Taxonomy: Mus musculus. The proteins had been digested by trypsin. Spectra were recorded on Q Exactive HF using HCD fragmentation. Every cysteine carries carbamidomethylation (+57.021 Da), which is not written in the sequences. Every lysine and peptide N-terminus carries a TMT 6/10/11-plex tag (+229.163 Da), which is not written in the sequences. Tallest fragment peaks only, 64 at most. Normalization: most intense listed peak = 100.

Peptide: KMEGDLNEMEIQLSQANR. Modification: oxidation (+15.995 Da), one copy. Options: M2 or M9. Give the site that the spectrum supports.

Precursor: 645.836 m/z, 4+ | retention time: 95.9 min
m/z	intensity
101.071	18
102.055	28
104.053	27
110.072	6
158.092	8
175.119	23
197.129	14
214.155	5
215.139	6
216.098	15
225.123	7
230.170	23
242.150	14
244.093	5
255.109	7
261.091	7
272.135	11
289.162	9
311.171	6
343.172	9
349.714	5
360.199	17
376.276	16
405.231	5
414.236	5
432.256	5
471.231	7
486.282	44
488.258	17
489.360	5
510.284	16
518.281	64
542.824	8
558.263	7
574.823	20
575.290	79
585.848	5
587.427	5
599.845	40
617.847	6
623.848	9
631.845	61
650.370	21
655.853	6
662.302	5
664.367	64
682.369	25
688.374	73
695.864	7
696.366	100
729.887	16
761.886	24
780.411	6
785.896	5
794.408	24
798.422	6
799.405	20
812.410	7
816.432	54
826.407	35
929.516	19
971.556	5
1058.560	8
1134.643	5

b5++ at 518.281, b7++ at 631.845 and b8++ at 696.366: consistent with M2, not with M9. KM(+15.99)EGDLNEMEIQLSQANR, with M2 as the site.

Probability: 99%
Peak annotations: 101.071 (Q immonium); 102.055 (E immonium); 104.053 (M immonium); 158.092 (y1-NH3); 175.119 (y1); 214.155 (int(IQ-CO)); 216.098 (int(SQ)); 230.170 (whole tag); 242.150 (int(IQ)); 244.093 (int(NE)); 261.091 (int(EM)); 272.135 (y2-NH3); 289.162 (y2); 343.172 (y3-NH3); 360.199 (y3); 432.256 (b3++); 471.231 (y4-NH3); 488.258 (y4); 518.281 (b5++); 558.263 (y5-NH3); 574.823 (b6++); 575.290 (y5); 587.427 (b1); 631.845 (b7++); 688.374 (y6); 696.366 (b8++); 761.886 (b9++); 798.422 (y7-H2O); 799.405 (y7-NH3); 816.432 (y7); 826.407 (b10++); 929.516 (y8); 971.556 (b5-CH4SO); 1058.560 (y9)